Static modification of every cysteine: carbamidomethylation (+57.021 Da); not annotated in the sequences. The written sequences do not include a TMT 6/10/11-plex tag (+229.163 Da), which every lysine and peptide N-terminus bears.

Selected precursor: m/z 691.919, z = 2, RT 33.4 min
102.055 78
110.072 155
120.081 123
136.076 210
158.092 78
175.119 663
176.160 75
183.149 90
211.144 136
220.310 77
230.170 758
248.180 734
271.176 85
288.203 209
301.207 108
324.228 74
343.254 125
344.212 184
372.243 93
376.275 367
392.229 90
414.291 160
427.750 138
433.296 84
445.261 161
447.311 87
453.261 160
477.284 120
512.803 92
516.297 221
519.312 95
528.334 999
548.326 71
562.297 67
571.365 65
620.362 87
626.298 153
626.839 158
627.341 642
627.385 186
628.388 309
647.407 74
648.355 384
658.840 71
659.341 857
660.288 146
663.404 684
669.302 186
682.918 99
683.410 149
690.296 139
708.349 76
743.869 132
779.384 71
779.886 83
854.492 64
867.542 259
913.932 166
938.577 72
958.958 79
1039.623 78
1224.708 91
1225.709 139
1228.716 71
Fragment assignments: y1+ +R = 175.119, y2+ +L = 288.203, y9+ = 867.542, y10+ +A = 938.577, y11+ +T = 1039.623, b1+ +N = 344.212, b2+ +T = 445.261, b3+ +A = 516.297, b7+ = 854.492, y1-NH3+ = 158.092, y2-NH3+ = 271.176, precursor-H2O++ = 682.918, precursor-NH3++ = 683.410, tag ion = 230.170
Candidate: NTAPAVAVAALR (0.99)
Modified residues: only the fixed ones
Calculated monoisotopic mass: 1381.8244 Da
Intensity explained: 24%
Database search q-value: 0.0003
Measured neutral mass: 1381.823 Da
Residues whose order the peaks leave open: P4-A7, V8-A10

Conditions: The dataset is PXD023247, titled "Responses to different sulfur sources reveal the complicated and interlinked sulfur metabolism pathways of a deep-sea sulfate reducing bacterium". Sample: Oceanidesulfovibrio marinus. Recorded for this sample: run type: fraction series; strain: CS1; material: cells. Proteins were digested with trypsin. Instrument: Q Exactive Plus (fragmentation by HCD).